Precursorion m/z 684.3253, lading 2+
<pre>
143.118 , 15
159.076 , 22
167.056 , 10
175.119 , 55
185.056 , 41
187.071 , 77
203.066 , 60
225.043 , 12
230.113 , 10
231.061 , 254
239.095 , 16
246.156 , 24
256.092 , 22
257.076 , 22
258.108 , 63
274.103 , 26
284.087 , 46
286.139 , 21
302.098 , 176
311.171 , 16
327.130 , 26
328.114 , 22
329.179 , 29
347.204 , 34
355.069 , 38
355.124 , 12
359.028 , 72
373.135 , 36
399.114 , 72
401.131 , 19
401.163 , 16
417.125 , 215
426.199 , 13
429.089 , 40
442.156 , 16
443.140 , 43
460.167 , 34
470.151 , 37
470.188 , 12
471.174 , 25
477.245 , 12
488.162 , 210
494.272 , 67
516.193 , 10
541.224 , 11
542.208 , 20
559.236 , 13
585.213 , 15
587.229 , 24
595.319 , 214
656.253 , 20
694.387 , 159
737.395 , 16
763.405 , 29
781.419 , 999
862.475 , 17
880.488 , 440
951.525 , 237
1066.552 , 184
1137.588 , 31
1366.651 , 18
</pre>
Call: DDADAVSVTFTAR
Confidence: 99%
Molecular formula: C57H90N16O23; Explained intensity: 86%; Source protein: Putative Surface associated S-layer protein (NCAV_0187, A0A2K5AP30)
What each peak is: internal DA-28 = 159.076; y1 = 175.119; internal DA = 187.071; a2 = 203.066; b2 = 231.061; y2 = 246.156; internal ADA = 258.108; a3 = 274.103; b3-18 = 284.087; internal DAV = 286.139; b3 = 302.098; y3 = 347.204; internal DADA = 373.135; b4-18 = 399.114; b4 = 417.125; a5 = 460.167; b5-18 = 470.151; y4-17 = 477.245; b5 = 488.162; y4 = 494.272; a6 = 559.236; b6 = 587.229; y5 = 595.319; b7-18 = 656.253; y6 = 694.387; y7-18 = 763.405; y7 = 781.419; y8-18 = 862.475; y8 = 880.488; y9 = 951.525; y10 = 1066.552; y11 = 1137.588

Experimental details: This one is from Candidatus Nitrosocaldus cavascurensis. The sample: material: cell membrane fraction; medium: freshwater medium with 1 mM ammonium chloride and 1 mM pyruvate; setting: bioreactor batch culture at 68 °C, pH 7.0; extract: n-dodecyl-beta-D-maltoside solubilized membrane proteins, blue-native PAGE gel bands. Enzyme: trypsin. Mass spectrometer used: Q Exactive HF. Where isotope peaks gave a fragment's charge, it was converted to its singly charged m/z.